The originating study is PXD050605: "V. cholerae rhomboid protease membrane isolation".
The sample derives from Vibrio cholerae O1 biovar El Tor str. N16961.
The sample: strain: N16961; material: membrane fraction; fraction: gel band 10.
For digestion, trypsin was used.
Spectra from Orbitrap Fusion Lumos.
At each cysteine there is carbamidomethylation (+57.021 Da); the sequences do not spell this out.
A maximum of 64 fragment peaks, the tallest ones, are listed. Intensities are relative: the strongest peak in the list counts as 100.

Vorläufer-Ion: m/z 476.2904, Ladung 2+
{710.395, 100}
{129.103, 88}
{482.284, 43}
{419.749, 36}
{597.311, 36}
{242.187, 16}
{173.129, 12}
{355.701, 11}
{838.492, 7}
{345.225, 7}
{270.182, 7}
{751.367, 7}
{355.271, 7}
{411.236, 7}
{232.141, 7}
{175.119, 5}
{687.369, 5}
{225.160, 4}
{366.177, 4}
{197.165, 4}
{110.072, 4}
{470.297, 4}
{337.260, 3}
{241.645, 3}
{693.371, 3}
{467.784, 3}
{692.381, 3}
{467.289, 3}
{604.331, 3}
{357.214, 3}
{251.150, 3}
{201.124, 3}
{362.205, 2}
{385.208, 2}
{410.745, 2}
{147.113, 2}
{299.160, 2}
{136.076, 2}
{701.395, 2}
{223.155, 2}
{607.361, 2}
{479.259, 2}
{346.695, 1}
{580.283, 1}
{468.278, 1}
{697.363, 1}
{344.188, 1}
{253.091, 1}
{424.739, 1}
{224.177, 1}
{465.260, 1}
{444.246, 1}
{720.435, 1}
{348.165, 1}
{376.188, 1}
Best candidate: LKLDHLGR
Assignment confidence: 99%
Calculated monoisotopic mass: 950.5661 Da
Error: +0.1 ppm
Explained intensity: 69%
From protein: Succinate dehydrogenase flavoprotein subunit (VC_2089, Q9KQB1)
Protein's organism: Vibrio cholerae
Precursor neutral mass: 950.566 Da
Order not shown by the fragments: none
Assigned peaks:
y1	175.119
y2	232.141
y3	345.225
y4	482.284
y4++	241.645
y5	597.311
y5++	299.160
y6	710.395
y6++	355.701
y7	838.492
y7++	419.749
b2	242.187
b3	355.271
b4	470.297
b5	607.361
b6	720.435
y4-NH3	465.260
y5-NH3	580.283
y6-H2O	692.381
y6-NH3	693.371
y6-H2O++	346.695
y7-H2O++	410.745
y7-NH3++	411.236
b2-H2O	224.177
b2-NH3	225.160
b3-H2O	337.260
precursor-H2O++	467.289
HL-CO internal	223.155
HL internal	251.150
DH internal	253.091
KLD internal	357.214
LDH internal	366.177
LDHL internal	479.259
imm. H	110.072